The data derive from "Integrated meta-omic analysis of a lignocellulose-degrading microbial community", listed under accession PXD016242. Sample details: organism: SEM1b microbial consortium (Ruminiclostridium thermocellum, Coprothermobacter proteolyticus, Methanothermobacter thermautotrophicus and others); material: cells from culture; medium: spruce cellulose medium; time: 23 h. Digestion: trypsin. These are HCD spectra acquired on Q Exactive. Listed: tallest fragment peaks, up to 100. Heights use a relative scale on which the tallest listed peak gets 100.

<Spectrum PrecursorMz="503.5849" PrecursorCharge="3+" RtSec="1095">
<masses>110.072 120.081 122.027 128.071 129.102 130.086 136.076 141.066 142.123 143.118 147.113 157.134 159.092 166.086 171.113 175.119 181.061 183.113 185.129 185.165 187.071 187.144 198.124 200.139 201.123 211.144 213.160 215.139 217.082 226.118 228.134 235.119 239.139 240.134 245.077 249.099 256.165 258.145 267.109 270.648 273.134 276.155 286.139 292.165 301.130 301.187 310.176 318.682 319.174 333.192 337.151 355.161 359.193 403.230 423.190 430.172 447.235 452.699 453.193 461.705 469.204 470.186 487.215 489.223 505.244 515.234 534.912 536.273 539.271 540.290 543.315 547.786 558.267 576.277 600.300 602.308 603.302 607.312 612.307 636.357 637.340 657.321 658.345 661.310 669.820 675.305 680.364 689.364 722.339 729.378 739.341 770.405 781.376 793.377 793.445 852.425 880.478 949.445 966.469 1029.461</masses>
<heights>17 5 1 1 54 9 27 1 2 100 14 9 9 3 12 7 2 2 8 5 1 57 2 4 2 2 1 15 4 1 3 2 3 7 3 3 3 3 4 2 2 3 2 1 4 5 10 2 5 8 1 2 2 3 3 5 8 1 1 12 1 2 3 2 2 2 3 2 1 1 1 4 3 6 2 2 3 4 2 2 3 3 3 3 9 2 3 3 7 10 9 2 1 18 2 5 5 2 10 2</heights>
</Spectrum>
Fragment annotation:
ion	m/z
y(1)	147.113
y(2)	310.176
y(3)	447.235
y(4)	576.277
y(5)	739.341
y(6)	852.425
y(7)	966.469
y(8)++	547.786
y(9)++	612.307
y(10)++	669.820
b(2)	171.113
b(3)	286.139
b(6)	657.321
b(7)	770.405
y(1)-H2O	129.102
y(1)-NH3	130.086
y(2)-H2O	292.165
y(4)-H2O	558.267
y(7)-NH3	949.445
y(8)-NH3++	539.271
y(9)-H2O++	603.302
y(10)-NH3++	661.310
a(2)	143.118
a(3)	258.145
int. NL-CO	200.139
int. DE-CO	217.082
int. NL	228.134
int. DE	245.077
int. EH-H2O	249.099
int. EH	267.109
int. HY-CO	273.134
int. HY	301.130
int. YEH	430.172
int. DEKN	487.215
imm H	110.072
imm Y	136.076
Rank 1: GIDEKNLYEHYK (0.99)
Formula: C68H101N17O22 | Theoretical neutral mass: 1507.7307 Da | Intensity explained: 55% | Cleavages seen: 10 of 11 | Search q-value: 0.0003 | Taxon: Acetivibrio thermocellus | Neutral mass: 1507.733 Da | Order taken from the database: G1-I2